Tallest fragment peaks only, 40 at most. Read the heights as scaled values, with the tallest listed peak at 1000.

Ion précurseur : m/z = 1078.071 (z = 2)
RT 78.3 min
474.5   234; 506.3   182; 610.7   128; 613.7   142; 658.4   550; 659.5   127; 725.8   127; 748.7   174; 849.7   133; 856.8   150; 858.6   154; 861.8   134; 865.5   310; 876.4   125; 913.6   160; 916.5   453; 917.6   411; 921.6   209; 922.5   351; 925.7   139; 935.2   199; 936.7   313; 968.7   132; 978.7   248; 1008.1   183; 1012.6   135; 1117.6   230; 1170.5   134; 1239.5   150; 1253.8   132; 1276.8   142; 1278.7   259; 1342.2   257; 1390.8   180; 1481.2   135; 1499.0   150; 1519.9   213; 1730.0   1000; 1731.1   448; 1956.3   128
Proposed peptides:
- SILLPIELC[Carbamidomethyl]SIEEGQALNR 0.60
Interpreted peaks: b5-H2O 506.3 | y6 658.4 | y6 M+1 659.5 | b7-H2O 748.7 | b8-H2O 861.8 | y8 916.5 | y16²⁺ 921.6 | y9-NH3 1012.6 | b11 1239.5 | y11 1276.8

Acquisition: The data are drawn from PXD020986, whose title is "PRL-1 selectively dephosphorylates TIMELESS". The sample originates from Drosophila melanogaster. The enzyme used for digestion was trypsin. Spectra were acquired by CID fragmentation; the instrument was LTQ Orbitrap Elite. Fragment masses are of low resolution, good to about 0.5 m/z.